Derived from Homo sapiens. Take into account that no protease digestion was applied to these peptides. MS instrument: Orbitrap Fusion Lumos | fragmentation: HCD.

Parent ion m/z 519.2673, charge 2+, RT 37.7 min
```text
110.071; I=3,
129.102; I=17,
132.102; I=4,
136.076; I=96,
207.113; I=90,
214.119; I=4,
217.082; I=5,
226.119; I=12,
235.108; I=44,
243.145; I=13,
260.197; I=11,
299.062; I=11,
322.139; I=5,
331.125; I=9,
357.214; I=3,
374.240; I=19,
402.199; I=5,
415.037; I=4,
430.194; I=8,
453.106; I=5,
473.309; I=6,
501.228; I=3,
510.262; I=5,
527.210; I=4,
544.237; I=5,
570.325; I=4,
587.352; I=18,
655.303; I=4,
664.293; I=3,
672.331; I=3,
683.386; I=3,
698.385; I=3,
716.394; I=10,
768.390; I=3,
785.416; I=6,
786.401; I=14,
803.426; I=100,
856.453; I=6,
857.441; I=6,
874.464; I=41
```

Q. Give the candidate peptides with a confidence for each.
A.
1) YASENVNKL, 99%

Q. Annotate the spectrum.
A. 132.10 = y(1), 136.08 = imm(Y), 207.11 = a(2), 214.12 = internal-NV, 217.08 = internal-SE, 235.11 = b(2), 243.15 = internal-NK, 260.20 = y(2), 322.14 = b(3), 331.13 = internal-SEN, 357.21 = y(3)-NH3, 374.24 = y(3), 430.19 = internal-SENV, 473.31 = y(4), 510.26 = prec-H2O²⁺, 570.33 = y(5)-NH3, 587.35 = y(5), 664.29 = b(6), 698.39 = y(6)-H2O, 716.39 = y(6), 785.42 = y(7)-H2O, 786.40 = y(7)-NH3, 803.43 = y(7), 856.45 = y(8)-H2O, 857.44 = y(8)-NH3, 874.46 = y(8)

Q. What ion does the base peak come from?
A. The peak at m/z 803.426 is y(7): the last 7 residues (SENVNKL), charge 1+.

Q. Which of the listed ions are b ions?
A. b2, b3 and b6.